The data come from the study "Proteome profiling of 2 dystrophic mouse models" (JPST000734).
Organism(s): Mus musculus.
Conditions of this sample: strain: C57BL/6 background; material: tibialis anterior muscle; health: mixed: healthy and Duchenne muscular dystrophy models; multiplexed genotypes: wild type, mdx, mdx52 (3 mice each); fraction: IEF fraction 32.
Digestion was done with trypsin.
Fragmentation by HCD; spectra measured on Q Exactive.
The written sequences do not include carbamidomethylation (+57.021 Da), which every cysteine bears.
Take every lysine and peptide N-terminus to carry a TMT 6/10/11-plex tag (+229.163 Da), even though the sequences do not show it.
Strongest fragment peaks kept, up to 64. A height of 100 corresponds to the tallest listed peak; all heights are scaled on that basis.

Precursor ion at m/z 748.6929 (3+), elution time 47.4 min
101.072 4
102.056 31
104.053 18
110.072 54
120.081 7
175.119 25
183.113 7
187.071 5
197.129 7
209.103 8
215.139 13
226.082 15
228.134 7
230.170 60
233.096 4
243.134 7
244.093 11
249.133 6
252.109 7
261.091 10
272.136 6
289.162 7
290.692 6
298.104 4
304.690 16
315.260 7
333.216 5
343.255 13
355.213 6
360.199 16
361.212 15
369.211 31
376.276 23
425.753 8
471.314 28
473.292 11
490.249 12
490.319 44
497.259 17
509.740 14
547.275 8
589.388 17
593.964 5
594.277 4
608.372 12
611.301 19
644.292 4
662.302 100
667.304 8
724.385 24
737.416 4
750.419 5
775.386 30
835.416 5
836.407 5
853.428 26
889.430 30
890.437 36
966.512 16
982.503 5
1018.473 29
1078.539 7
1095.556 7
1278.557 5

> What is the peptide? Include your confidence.
MEGDLNEMEIQ(+0.98)LNHANR
Estimated confidence: confident, 99%

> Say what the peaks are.
662.30 (b4) | 230.17 (cleaved tag) | 110.07 (immonium H) | 102.06 (immonium E) | 889.43 (b6) | 775.39 (b5) | 1018.47 (b7) | 853.43 (y7) | 175.12 (y1) | 724.39 (y6) | 611.30 (y5) | 104.05 (immonium M) | 497.26 (y4) | 966.51 (y8) | 360.20 (y3) | 226.08 (internal-NE-H2O) | 361.21 (b1) | 215.14 (internal-EI-CO) | 490.25 (b2) | 244.09 (internal-NE) | 261.09 (internal-EM) | 547.28 (b3) | 209.10 (internal-HA) | 243.13 (internal-EI) | 1095.56 (y9) | 252.11 (internal-NH) | 228.13 (internal-LN) | 289.16 (y2) | 249.13 (y4^2) | 272.14 (y2-NH3) | 836.41 (y7-NH3) | 333.22 (a1) | 187.07 (internal-EG) | 1278.56 (b9) | 233.10 (internal-EM-CO) | 644.29 (b4-H2O) | 594.28 (y5-NH3)

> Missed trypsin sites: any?
There are none.

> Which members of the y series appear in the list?
y1, y2, y3, y4, y5, y6, y7, y8 and y9.

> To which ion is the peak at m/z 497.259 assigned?
m/z 497.259 represents y4, namely the last 4 residues (HANR), charge 1+.